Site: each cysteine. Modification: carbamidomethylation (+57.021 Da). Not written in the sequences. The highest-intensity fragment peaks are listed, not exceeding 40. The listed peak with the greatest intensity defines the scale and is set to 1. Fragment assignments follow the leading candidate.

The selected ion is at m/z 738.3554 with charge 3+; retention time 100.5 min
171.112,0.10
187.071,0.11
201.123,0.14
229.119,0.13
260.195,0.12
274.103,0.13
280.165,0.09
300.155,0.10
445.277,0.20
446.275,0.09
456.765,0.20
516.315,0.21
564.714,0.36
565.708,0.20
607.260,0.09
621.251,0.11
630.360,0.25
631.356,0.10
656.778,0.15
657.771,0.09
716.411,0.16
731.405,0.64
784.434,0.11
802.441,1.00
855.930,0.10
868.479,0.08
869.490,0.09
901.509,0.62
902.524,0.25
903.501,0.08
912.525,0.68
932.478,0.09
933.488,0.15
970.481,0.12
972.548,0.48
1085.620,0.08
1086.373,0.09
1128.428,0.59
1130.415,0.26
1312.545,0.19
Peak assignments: 260.20 [y2] | 445.28 [y4] | 516.32 [y5] | 630.36 [y6] | 731.41 [y7] | 802.44 [y8] | 901.51 [y9] | 972.55 [y10] | 1085.62 [y11] | 970.48 [y19²⁺] | 274.10 [b3] | 1128.43 [b11] | 1312.55 [b13] | 784.43 [y8-H2O] | 171.11 [internal AV] | 187.07 [internal GE] | 201.12 [internal DI-CO] | 229.12 [internal DI] | 300.16 [internal IAD]
Ranked matches:
#1 SGETEDSTIADIAVATNAGQIK with a sodium ion in place of a proton (+21.982 Da) (unlocalised)	toss-up, 40%

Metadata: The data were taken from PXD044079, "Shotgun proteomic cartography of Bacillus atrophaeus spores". Sample: Bacillus atrophaeus ATCC 9372. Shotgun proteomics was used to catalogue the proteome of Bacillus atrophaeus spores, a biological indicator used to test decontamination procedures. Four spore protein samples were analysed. Recorded for this sample: strain: ATCC 9372; material: spores; extract: SDS-PAGE single band, trypsin digest. Proteins were proteolysed with trypsin. MS used: Q Exactive HF.